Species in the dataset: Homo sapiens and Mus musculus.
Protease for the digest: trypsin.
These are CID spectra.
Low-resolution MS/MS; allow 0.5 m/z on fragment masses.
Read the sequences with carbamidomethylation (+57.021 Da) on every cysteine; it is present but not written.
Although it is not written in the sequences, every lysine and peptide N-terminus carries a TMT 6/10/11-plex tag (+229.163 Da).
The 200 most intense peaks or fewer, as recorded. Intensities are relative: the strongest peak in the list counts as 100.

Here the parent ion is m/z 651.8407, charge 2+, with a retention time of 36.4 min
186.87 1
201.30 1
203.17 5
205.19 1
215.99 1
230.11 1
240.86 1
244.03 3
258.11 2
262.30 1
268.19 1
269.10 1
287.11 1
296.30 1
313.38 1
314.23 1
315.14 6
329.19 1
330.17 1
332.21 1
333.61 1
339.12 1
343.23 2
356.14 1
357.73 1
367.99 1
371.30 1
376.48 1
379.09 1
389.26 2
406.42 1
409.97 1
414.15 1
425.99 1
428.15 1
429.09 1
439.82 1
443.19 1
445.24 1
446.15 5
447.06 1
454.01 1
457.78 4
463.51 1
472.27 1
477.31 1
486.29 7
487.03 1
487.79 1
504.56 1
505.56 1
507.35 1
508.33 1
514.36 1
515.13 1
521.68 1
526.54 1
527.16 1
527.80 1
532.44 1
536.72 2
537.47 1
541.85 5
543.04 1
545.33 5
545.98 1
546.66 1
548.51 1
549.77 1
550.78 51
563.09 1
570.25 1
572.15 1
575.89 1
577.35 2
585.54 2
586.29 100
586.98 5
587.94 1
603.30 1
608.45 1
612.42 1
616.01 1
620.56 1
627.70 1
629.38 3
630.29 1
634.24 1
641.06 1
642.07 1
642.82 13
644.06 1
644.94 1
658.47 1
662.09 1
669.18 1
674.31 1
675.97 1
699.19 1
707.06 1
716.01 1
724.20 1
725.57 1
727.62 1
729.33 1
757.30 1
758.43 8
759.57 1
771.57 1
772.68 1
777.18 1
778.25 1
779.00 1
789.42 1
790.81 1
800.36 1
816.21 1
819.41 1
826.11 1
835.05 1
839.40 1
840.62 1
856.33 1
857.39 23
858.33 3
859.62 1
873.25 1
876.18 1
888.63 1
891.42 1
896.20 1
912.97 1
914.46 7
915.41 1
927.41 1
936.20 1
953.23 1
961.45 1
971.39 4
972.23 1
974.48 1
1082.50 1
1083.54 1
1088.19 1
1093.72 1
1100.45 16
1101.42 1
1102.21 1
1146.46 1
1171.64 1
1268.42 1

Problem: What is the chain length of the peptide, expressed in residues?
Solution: Residue count: 11.

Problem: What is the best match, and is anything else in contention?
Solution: {"VNADEVGGEAL": "firm"}

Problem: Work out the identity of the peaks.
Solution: y2 = 203.17, y3-NH3 = 315.14, y5 = 446.15, y5+i = 447.06, a3 = 486.29, y6 = 545.33, b4 = 629.38, b4+i = 630.29, p-H2O²⁺ = 642.82, b5 = 758.43, b5+i = 759.57, b6 = 857.39, b6+i = 858.33, b7 = 914.46, b7+i = 915.41, b8 = 971.39, b8+i = 972.23, b9 = 1100.45, b9+i = 1101.42

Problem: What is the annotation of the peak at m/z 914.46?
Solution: The peak at m/z 914.46 is assigned to b7, which represents the first 7 residues (VNADEVG), charge 1+.

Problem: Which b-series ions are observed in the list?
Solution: b4, b5, b6, b7, b8 and b9.

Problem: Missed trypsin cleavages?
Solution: No site was missed.